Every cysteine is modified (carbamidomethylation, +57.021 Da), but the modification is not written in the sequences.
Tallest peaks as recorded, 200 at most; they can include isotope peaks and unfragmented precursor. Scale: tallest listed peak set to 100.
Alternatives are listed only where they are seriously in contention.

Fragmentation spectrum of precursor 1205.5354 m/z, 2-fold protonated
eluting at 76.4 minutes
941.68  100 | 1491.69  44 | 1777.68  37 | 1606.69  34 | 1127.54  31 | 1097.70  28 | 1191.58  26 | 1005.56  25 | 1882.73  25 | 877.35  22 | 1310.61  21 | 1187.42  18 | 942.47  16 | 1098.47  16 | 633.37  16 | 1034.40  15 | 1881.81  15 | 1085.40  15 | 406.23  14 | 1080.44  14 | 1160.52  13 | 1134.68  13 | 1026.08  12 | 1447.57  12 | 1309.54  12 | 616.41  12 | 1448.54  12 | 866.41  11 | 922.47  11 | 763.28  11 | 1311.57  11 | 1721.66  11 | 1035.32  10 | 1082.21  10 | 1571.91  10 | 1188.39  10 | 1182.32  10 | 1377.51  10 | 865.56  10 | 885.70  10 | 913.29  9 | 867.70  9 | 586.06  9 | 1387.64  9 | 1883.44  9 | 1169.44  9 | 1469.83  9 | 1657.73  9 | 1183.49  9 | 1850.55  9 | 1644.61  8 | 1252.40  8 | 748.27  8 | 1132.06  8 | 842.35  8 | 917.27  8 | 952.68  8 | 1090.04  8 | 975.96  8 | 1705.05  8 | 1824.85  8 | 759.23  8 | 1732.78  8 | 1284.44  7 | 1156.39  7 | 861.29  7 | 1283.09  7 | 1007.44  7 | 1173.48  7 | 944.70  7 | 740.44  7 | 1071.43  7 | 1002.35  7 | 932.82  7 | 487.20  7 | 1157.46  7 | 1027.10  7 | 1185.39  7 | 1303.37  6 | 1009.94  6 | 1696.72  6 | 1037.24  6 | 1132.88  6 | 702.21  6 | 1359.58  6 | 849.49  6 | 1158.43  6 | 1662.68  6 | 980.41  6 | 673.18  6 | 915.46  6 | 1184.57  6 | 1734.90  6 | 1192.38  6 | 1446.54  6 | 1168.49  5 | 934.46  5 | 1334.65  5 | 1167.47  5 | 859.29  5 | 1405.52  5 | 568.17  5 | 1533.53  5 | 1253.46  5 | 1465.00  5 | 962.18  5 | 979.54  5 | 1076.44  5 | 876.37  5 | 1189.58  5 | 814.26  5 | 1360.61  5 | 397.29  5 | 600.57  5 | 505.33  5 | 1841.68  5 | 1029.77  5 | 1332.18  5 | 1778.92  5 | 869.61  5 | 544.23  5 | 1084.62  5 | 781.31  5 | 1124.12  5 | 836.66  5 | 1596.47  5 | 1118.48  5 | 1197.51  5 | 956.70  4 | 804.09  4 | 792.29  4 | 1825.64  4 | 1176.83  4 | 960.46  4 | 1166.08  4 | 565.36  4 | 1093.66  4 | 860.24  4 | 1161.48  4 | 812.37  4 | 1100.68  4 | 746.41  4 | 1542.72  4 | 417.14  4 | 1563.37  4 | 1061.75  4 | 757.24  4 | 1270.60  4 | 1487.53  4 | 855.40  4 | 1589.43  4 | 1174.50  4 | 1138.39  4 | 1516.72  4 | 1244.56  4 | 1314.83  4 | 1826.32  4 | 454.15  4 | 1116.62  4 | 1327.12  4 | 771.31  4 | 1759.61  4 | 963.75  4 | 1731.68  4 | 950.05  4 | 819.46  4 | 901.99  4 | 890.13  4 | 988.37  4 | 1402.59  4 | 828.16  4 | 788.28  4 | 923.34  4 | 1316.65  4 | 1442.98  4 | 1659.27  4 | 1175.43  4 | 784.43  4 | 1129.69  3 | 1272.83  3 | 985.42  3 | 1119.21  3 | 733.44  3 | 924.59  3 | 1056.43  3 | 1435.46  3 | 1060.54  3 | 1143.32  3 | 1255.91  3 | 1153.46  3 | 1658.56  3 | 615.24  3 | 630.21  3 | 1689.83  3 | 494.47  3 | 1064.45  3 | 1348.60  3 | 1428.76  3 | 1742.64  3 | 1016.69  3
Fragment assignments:
406.23: y(3)
505.33: y(4)
633.37: y(5)
748.27: y(6)
877.35: y(7)
1005.56: y(8)
1134.68: y(9)
1191.58: y(10)
1491.69: y(12)
1606.69: y(13)
1721.66: y(14)
1881.81: y(15)
941.68: y(15)^2+
1034.40: y(17)^2+
1405.52: b(12)
1662.68: b(14)
1777.68: b(15)
616.41: y(5)-17
1387.64: b(12)-18
1516.72: b(13)-17
1644.61: b(14)-18
Peptide candidates: {"VWGSVCDDNWGEKEDQVVCK": "firm"}
Elemental formula: C102H152N28O36S2
Mass error: +8.2 ppm
Backbone bonds with an ion: 13 of 19
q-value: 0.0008
Cleavage: one end was not made by the enzyme

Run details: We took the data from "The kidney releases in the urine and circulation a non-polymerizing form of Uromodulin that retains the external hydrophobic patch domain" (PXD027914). The sample was taken from Homo sapiens. Sample details: method: Orbitrap Fusion Lumos, trypsin digest, CID. The proteins were cleaved with trypsin. These are CID spectra. Fragment tolerance: 0.5 m/z.